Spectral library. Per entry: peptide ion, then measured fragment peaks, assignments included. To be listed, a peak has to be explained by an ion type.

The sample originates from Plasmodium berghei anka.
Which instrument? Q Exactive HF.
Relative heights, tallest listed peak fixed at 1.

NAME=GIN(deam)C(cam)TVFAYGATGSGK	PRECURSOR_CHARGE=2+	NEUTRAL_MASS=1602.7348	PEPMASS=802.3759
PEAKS
1433.6296 [0.119] y14, 1158.5759 [0.376] y12, 1057.5280 [0.293] y11, 958.4611 [1.000] y10, 811.3917 [0.494] y9
740.3555 [0.413] y8, 577.2922 [0.370] y7, 529.2036 [0.051] b5-H2O, 520.2699 [0.097] y6, 449.2344 [0.184] y5
446.1738 [0.059] b4, 377.1113 [0.124] int. N(deam)C(cam)T, 359.1013 [0.131] int. N(deam)C(cam)T-H2O, 348.1873 [0.172] y4, 291.1635 [0.046] y3
276.0642 [0.169] int. N(deam)C(cam), 248.0685 [0.117] int. N(deam)C(cam)-CO, 204.1341 [0.057] y2, 171.1122 [0.130] b2, 147.1125 [0.108] y1
143.1174 [0.285] a2, 136.0759 [0.103] immonium Y, 130.0859 [0.050] y1-NH3, 129.1018 [0.130] y1-H2O, 120.0806 [0.120] immonium F
How sure: confident

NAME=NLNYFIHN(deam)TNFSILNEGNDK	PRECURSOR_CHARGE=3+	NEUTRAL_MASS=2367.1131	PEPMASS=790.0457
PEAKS
1603.7513 [0.122] y14, 1466.6833 [0.266] b12, 1449.6610 [0.107] b12-NH3, 1351.6436 [0.187] y12, 1334.6183 [0.078] y12-NH3
1250.5992 [0.093] y11, 1071.0037 [0.138] y18^2, 989.4785 [0.245] y9, 932.4514 [0.145] y16^2, 902.4476 [0.229] b7
802.3682 [0.225] y14^2, 676.2894 [0.471] y6, 659.2685 [0.077] y6-NH3, 562.2466 [0.125] y5, 433.2032 [0.258] y4
425.1817 [0.230] int. NYF, 342.1749 [0.108] b3, 278.1133 [0.067] int. NY, 262.1397 [0.069] y2, 228.1351 [0.352] b2
211.1089 [0.080] b2-NH3, 200.1393 [1.000] a2
How sure: fairly confident
Next best: NLNYFIHNTN(deam)FSILNEGNDK [doubtful]

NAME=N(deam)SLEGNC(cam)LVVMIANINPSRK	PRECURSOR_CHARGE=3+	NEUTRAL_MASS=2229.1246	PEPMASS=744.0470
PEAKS
1341.7549 [0.439] y12, 1242.7009 [1.000] y11, 1225.6674 [0.223] y11-NH3, 1143.6237 [0.731] y10, 1012.5817 [0.540] y9
957.9863 [0.351] y17^2, 899.5034 [0.901] y8, 893.4741 [0.583] y16^2, 828.4692 [0.318] y7, 807.9462 [0.166] y14^2
671.3755 [0.152] y12^2, 621.8479 [0.229] y11^2, 601.3425 [0.605] y5, 487.2967 [0.432] y4, 445.1853 [0.347] b4
332.1003 [0.160] int. GNC(cam), 298.1394 [0.502] b3-H2O, 243.1337 [0.181] int. LE, 215.1391 [0.275] int. LE-CO, 203.0651 [0.354] b2
201.1230 [0.163] int. SL, 175.0703 [0.231] a2, 173.1290 [0.153] int. SL-CO
How sure: confident